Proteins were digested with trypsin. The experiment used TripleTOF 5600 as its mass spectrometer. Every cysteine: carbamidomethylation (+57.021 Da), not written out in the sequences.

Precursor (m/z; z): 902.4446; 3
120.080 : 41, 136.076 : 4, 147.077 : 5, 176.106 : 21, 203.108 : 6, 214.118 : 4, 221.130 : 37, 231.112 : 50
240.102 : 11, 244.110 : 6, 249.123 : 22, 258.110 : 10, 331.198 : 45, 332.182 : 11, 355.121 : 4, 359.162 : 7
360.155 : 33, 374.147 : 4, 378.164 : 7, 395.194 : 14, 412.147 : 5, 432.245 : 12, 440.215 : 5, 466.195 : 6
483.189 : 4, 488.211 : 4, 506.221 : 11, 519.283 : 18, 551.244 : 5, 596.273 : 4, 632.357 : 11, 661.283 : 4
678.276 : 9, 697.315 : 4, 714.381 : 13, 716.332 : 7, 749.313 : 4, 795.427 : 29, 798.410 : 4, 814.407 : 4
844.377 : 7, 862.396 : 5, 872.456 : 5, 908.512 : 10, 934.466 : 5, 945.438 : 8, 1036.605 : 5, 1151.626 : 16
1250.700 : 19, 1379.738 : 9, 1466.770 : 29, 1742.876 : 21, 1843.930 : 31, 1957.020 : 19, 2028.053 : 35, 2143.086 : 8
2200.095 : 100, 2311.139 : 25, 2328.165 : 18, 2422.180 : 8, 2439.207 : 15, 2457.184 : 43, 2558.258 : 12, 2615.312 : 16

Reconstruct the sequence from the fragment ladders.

Precursor (3+) at m/z 902.4446: neutral mass 2704.312 Da.

y fragments, read from the C-terminus, starting with one water and one proton (19.018):
y? 331.198: +312.180 = a gap of unknown composition
y? 432.245: +101.047 = T
y? 519.283: +87.038 = S
y? 632.357: +113.074 = L/I
y? 795.427: +163.070 = Y
y? 908.512: +113.085 = L/I
y? 1036.605: +128.093 = K
y? 1151.626: +115.021 = D
y? 1250.700: +99.074 = V
y? 1379.738: +129.038 = E
y? 1466.770: +87.032 = S
y? 1742.876: +276.106 = a gap that may be E + F (this step gives no order)
y? 1843.930: +101.054 = T
y? 1957.020: +113.090 = L/I
y? 2028.053: +71.033 = A
y? 2143.086: +115.033 = D
y? 2200.095: +57.009 = G
y? 2328.165: +128.070 = Q
y? 2558.258: +230.093 = a gap that may be E + T, or M + V (this step gives no order)
Spacing between the final y ion and MH+: 147.06 = F

b ladder as read from the N-terminus, with a proton (1.007) as the base:
b2 249.123: +248.116 = a gap that may be F + T (this step gives no order)
b3 378.164: +129.041 = E
b4 506.221: +128.057 = Q
b6 678.276: +172.055 = a gap that may be D + G (this step gives no order)
b7 749.313: +71.037 = A
b8 862.396: +113.083 = L/I

Across the two ladders, b 249.123 to the complement of y 2558.258: 101.05 = T

What the steps support is FTEQGDALT[276.106]SEVDKLYLST[312.180]; they leave the rest open. Read L as L or I.

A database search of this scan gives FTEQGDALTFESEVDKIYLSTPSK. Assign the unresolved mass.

276.106 Da is FE, whose residues add up to 276.111.
312.180 Da is PSK, whose residues add up to 312.180.
Calculated mass 2704.312 Da; observed 2704.312 Da.

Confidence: 99%
Peak identities: imm(F) (120.080) | imm(Y) (136.076) | a2 (221.130) | b2-H2O (231.112) | b2 (249.123) | internal-EQ (258.110) | y3 (331.198) | b3-H2O (360.155) | b3 (378.164) | y4 (432.245) | b4-H2O (488.211) | b4 (506.221) | y5 (519.283) | y6 (632.357) | b6 (678.276) | b7 (749.313) | y7 (795.427) | y14++ (798.410) | b8-H2O (844.377) | b8 (862.396) | y8 (908.512) | b9-H2O (945.438) | y9 (1036.605) | y10 (1151.626) | y11 (1250.700) | y12 (1379.738) | y13 (1466.770) | y15 (1742.876) | y16 (1843.930) | y17 (1957.020) | y18 (2028.053) | y19 (2143.086) | y20 (2200.095) | y21-NH3 (2311.139) | y21 (2328.165) | y22-H2O (2439.207) | y22 (2457.184) | y23 (2558.258)